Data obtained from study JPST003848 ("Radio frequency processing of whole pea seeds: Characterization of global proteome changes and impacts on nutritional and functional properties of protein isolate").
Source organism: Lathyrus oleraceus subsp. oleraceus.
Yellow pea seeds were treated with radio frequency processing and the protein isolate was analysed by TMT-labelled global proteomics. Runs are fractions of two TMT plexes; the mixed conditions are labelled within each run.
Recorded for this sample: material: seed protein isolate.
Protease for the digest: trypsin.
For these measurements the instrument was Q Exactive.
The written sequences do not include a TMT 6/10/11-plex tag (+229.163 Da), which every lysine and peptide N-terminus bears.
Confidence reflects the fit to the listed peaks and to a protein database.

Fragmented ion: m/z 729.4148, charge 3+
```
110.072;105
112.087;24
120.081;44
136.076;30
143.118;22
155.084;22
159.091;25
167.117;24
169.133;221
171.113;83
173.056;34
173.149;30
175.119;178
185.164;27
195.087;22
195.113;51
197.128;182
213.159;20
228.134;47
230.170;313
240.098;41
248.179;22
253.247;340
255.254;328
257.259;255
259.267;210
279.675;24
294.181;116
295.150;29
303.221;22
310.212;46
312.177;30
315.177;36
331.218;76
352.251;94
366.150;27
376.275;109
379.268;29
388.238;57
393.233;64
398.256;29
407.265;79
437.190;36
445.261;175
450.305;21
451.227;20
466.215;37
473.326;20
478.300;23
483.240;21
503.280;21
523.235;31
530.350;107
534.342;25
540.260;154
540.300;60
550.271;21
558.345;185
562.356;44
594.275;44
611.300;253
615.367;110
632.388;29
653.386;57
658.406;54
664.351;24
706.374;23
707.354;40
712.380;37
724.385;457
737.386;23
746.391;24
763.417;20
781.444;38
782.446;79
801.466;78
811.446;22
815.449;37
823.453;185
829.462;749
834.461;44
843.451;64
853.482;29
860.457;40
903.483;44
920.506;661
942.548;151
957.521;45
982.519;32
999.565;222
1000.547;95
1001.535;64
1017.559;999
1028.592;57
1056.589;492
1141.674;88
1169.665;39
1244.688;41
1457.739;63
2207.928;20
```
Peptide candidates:
- TGGLGDVLGGLPPVLAGNGHR (prob. 99%)
Formula: C93[13C]4H161N28[15N]O28
Calculated monoisotopic mass: 2185.2170 Da
Precursor mass error: +2.5 ppm
Explained intensity: 72%
Backbone bonds with an ion: 18 of 20
Stretches of unproven order: D6-V7, N18-G19
Annotation: imm H (110.072), imm R-17 (112.087), GL-28 internal (143.118), PP-28 internal (167.117), PV-28 internal (169.133), GL internal (171.113), GD internal (173.056), y(1) (175.119), VL-28 internal (185.164), GH internal (195.087), PP internal (195.113), PV internal (197.128), VL internal (213.159), GGL internal (228.134), whole tag (230.170), PPV internal (294.181), y(2)-17 (295.150), a(1) (303.221), PVL internal (310.212), y(2) (312.177), b(1) (331.218), GNGH internal (366.150), b(2) (388.238), LPPV internal (407.265), b(3) (445.261), y(4)-17 (466.215), PPVLA internal (478.300), y(4) (483.240), y(5)-17 (523.235), a(4) (530.350), y(5) (540.260), b(4) (558.345), y(6)-17 (594.275), y(6) (611.300), b(5) (615.367), y(7)-17 (707.354), b(6)-18 (712.380), y(7) (724.385), a(7) (801.466), b(7)-18 (811.446), y(8) (823.453), b(7) (829.462), y(9)-17 (903.483), y(9) (920.506), b(8) (942.548), b(9) (999.565), y(10) (1017.559), a(10) (1028.592), b(10) (1056.589), a(11) (1141.674), b(11) (1169.665), y(13) (1244.688)